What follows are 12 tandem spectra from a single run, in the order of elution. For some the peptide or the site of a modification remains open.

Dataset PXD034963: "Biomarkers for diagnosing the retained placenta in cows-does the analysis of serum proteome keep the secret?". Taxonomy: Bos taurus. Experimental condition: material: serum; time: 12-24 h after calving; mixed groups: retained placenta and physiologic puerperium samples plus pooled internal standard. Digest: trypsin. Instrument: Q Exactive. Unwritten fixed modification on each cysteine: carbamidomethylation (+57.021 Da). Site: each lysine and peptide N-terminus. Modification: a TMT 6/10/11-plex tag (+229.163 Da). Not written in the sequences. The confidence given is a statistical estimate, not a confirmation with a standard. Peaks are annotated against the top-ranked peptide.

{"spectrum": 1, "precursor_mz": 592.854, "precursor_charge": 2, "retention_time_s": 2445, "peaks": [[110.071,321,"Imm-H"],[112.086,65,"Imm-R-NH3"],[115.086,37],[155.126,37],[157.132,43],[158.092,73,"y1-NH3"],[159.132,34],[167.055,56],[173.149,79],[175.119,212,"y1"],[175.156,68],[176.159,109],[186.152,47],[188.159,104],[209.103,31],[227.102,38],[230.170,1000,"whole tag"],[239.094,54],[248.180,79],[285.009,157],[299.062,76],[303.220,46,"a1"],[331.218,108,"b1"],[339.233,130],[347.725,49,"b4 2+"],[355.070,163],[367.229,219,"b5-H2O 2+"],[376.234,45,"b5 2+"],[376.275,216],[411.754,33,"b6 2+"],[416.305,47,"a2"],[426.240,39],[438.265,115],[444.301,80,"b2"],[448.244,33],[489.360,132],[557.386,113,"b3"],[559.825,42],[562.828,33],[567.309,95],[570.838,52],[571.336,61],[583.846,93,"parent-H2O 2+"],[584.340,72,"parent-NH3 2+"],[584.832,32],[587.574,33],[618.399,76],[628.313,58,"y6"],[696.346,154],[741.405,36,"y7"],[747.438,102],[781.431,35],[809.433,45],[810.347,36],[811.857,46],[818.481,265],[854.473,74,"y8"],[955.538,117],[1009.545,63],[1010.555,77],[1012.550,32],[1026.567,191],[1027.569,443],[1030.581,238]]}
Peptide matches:
  TLIHGATSR [0.75]

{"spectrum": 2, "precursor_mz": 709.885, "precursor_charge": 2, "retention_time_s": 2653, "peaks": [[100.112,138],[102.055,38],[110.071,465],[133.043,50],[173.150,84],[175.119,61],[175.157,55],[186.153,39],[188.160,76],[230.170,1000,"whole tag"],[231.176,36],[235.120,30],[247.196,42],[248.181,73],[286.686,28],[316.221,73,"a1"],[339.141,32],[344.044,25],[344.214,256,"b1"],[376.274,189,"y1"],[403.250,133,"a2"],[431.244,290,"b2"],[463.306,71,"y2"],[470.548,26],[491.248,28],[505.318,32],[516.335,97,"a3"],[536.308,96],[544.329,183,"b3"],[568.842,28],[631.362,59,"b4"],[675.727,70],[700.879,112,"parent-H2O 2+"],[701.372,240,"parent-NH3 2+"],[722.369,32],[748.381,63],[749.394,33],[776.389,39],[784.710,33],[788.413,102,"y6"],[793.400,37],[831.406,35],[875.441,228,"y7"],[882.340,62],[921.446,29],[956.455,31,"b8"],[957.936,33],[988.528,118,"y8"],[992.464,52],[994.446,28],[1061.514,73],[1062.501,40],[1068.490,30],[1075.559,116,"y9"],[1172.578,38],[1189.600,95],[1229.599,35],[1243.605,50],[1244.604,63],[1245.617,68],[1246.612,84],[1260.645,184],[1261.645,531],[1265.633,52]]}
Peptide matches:
  NSLSGD[Dehydrated]GNSK [0.75]

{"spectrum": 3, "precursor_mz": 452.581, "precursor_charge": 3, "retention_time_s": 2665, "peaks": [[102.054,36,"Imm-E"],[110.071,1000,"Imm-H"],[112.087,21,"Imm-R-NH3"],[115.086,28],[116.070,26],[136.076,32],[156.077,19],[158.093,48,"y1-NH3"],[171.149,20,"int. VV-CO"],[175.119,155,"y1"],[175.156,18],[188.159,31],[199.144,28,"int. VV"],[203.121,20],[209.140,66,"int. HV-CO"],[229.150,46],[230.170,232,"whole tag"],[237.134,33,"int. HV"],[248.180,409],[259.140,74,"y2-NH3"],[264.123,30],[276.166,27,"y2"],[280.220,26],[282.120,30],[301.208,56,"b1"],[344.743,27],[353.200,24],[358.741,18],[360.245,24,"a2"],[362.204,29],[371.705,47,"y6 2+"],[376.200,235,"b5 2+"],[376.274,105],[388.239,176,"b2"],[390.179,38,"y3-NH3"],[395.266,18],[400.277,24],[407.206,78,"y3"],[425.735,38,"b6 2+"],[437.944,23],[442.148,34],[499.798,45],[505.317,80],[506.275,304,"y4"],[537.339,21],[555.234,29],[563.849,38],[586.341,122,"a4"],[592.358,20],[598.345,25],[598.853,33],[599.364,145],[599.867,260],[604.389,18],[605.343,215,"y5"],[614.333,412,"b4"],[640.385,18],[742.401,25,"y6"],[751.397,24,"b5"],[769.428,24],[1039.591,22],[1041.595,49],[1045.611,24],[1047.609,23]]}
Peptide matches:
  ASPEHVVMTR [0.99]
Calculated monoisotopic mass: 1354.7230 Da; Order not shown by the fragments: P3-E4

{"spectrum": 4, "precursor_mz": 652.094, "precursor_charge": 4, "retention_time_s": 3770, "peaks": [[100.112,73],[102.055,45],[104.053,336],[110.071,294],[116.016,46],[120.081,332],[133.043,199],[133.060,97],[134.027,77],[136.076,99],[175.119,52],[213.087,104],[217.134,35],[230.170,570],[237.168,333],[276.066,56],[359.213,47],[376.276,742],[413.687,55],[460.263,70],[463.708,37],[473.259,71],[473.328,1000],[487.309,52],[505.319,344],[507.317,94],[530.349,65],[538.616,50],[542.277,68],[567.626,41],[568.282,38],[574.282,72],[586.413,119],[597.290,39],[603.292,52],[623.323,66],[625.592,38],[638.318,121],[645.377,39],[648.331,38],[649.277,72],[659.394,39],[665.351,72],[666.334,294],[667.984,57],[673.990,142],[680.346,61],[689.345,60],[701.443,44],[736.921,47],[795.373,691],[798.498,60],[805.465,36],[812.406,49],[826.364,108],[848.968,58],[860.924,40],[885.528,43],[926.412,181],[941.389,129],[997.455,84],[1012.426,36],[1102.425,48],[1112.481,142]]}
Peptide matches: no reliable match

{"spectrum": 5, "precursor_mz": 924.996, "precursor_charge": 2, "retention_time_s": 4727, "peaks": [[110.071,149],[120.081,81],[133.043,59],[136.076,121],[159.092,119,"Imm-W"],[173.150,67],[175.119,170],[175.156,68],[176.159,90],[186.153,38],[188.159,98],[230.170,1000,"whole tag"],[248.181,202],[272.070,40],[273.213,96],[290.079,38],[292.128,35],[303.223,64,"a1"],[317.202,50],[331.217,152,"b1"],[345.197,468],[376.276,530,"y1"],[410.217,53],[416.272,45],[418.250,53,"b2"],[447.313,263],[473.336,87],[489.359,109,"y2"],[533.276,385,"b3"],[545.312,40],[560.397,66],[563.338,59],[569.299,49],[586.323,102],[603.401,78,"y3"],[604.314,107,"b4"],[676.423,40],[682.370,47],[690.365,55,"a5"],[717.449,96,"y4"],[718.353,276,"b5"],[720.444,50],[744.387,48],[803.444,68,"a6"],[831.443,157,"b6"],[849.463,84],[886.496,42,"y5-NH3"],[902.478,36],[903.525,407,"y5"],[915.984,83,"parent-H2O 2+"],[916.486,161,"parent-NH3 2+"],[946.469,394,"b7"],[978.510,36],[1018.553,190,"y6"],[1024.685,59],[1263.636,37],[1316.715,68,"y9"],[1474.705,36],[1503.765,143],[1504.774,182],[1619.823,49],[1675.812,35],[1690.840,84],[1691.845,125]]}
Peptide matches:
  TSDANIN[Deamidated]WNNLK [0.99]
Calculated monoisotopic mass: 1847.9783 Da; Order not shown by the fragments: none

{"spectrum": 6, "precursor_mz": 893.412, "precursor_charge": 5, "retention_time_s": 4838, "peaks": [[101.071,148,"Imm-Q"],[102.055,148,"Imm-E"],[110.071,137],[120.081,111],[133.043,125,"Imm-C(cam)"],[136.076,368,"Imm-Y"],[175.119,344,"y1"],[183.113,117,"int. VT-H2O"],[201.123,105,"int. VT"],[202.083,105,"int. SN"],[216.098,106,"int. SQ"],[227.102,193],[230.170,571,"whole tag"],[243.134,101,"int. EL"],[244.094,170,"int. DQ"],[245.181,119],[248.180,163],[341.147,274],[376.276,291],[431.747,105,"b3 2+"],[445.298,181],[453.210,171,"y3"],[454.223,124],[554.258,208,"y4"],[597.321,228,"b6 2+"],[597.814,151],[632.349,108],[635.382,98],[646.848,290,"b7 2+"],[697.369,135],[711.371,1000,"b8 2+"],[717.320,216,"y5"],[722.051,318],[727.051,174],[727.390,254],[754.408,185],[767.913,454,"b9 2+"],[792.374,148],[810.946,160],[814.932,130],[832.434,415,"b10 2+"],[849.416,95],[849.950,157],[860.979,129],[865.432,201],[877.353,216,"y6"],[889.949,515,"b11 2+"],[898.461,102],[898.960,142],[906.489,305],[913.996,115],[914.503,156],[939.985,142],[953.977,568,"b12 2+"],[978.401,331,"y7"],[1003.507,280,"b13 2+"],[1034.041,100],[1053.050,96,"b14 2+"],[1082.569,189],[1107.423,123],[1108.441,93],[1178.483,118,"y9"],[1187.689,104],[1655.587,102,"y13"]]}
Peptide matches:
  KCDTTEVELEDQVVTASQSNICDSDAETCYTYDR with an M+2 precursor [0.95]
Calculated monoisotopic mass: 4459.9984 Da; Order not shown by the fragments: K1-D3, T4-E6, T15-I21, C22-D25, A26-E27, Y32-D33

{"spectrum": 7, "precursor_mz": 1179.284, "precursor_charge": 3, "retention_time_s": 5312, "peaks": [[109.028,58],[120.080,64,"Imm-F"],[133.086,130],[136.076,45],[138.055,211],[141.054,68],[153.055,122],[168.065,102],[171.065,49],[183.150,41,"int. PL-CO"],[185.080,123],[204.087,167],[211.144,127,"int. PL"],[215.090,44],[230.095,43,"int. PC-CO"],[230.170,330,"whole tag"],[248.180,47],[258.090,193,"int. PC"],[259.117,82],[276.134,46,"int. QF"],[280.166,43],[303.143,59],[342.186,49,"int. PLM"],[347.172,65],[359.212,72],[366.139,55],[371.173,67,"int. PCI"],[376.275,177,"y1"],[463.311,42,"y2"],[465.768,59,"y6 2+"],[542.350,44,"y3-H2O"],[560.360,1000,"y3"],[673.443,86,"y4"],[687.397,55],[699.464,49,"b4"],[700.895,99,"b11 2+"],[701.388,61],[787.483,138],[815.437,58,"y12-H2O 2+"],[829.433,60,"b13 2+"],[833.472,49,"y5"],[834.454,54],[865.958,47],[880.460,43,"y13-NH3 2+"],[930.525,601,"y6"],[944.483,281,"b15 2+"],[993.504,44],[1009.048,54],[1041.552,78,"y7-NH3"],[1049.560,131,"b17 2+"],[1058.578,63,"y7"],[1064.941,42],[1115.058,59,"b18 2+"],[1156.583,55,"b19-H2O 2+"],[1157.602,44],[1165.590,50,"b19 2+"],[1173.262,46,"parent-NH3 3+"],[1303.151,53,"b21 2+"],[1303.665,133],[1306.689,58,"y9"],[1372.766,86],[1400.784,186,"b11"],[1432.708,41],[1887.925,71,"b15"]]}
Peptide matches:
  SILRPSQFGGQPCTEPLMTFQPCIPSK with an M+1 precursor [0.99]
Calculated monoisotopic mass: 3533.8239 Da; Order not shown by the fragments: S1-R4, P5-Q11, P12-C13, T14-E15, P16-L17

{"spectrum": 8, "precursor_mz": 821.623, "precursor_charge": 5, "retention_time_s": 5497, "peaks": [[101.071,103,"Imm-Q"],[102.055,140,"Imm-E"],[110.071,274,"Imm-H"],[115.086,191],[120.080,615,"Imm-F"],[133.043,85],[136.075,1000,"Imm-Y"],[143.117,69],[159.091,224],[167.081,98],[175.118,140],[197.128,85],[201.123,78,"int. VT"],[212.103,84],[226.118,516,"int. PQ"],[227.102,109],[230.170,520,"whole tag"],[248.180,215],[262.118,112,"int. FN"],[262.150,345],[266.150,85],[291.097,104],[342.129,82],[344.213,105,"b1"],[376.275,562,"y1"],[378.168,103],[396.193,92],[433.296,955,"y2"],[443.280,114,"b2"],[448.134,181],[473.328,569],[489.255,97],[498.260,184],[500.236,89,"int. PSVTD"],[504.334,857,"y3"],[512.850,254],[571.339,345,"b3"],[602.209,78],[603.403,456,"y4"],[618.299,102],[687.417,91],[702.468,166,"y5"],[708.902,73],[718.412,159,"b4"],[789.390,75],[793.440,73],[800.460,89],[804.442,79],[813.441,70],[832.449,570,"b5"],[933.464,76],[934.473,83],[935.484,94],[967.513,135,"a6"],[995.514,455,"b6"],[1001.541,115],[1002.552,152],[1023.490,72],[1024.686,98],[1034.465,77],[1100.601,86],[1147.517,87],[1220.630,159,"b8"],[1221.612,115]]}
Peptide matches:
  NVQFNYPQPSVTDVTQNSFHNYFGGSEIVVAGK with an M+2 precursor [0.85]
Calculated monoisotopic mass: 4101.0638 Da; Order not shown by the fragments: P7-Q8, P9-I28

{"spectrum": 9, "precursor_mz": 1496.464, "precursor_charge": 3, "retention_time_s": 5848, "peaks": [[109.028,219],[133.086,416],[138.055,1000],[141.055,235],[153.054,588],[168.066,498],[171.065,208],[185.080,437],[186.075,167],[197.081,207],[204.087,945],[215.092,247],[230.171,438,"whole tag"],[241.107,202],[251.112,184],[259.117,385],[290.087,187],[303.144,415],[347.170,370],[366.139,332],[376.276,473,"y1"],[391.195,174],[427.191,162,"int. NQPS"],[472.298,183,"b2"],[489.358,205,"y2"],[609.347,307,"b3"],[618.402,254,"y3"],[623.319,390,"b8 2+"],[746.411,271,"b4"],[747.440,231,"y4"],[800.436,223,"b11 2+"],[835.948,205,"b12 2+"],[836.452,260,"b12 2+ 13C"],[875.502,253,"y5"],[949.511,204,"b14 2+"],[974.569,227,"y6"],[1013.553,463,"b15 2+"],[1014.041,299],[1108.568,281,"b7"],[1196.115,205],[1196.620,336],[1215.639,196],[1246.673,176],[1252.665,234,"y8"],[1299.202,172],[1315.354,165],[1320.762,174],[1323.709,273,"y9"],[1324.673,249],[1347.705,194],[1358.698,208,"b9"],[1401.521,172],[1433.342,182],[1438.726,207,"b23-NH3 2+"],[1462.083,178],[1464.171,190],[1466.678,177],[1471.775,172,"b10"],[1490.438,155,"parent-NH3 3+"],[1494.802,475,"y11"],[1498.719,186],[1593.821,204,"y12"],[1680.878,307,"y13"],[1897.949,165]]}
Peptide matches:
  EIHHSFQHLLQALNQPSNQLQLSVGNAMFVQEELK with an M+1 precursor [0.70]
  EIHHSFQHLLQALNQPSN[Deamidated]QLQLSVGNAMFVQEELK [0.15]
Deamidation and a 13C precursor both add about 1 Da.

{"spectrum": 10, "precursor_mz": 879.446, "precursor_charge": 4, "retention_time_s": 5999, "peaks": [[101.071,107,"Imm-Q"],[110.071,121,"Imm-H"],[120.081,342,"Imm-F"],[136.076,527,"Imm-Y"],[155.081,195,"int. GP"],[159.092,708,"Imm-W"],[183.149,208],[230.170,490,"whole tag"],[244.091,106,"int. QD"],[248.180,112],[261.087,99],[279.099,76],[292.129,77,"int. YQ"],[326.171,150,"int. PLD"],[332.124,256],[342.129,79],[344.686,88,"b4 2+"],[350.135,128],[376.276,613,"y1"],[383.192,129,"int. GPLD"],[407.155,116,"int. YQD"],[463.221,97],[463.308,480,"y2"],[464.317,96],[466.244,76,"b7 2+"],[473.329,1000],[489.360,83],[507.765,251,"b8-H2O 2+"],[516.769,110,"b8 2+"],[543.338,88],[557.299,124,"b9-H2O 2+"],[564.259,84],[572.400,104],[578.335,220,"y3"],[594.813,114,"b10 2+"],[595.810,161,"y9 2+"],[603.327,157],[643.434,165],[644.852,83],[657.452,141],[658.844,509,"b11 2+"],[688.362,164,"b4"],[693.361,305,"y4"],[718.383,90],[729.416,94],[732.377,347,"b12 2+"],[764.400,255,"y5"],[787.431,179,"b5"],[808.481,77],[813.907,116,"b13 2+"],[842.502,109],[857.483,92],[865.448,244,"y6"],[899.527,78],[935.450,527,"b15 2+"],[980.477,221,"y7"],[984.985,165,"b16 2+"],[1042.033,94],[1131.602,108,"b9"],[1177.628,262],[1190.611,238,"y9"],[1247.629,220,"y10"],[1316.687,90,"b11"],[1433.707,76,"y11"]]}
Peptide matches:
  FSSHVSGTVGQFYQDVLWGPLDTADDSK [0.75]

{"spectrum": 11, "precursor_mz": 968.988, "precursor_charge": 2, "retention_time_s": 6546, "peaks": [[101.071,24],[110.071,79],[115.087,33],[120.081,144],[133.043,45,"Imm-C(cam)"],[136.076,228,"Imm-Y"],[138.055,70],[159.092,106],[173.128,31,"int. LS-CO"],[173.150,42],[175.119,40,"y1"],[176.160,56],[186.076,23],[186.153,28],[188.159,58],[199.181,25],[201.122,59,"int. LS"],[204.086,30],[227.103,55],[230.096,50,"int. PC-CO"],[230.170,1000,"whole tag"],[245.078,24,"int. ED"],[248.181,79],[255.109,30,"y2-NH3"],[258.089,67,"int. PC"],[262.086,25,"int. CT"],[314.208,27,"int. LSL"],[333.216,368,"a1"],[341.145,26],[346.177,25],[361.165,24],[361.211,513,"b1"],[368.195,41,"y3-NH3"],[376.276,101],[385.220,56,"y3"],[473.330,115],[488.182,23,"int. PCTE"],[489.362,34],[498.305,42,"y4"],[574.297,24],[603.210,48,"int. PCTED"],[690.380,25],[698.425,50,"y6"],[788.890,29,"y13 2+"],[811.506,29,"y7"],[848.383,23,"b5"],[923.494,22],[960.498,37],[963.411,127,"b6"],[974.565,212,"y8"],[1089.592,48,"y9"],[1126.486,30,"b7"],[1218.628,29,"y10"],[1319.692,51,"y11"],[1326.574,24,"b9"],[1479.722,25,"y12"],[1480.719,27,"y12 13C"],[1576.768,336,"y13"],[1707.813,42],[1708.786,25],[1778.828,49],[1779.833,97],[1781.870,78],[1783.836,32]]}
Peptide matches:
  MPCTEDYLSLILN[Ammonia-loss]R [0.75]

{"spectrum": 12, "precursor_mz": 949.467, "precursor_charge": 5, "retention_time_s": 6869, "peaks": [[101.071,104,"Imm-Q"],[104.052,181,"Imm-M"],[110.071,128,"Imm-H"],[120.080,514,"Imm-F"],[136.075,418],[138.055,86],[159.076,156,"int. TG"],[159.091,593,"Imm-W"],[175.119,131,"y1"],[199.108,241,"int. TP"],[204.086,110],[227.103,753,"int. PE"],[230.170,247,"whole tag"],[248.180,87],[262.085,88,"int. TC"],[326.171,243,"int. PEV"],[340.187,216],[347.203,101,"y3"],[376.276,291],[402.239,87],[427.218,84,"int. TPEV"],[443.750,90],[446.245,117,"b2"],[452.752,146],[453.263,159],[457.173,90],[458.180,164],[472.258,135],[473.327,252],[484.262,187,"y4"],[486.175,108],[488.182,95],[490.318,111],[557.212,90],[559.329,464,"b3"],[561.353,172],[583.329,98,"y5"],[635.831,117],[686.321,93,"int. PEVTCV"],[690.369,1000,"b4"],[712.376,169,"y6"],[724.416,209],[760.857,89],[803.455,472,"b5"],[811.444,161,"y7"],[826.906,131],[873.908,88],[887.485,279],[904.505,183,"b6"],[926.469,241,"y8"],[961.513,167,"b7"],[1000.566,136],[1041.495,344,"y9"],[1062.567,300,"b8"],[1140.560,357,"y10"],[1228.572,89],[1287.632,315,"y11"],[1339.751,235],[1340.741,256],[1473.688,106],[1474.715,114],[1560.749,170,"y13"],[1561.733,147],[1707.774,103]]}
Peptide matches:
  DTLMITGTPEVTCVVVNVGHDNPEVQFSWFVDDVEVHTAR with an M+1 precursor [0.55]
  DTLMITGTPEVTCVVVN[Deamidated]VGHDNPEVQFSWFVDDVEVHTAR [0.20]
  DTLMITGTPEVTCVVVNVGHDN[Deamidated]PEVQFSWFVDDVEVHTAR [0.10]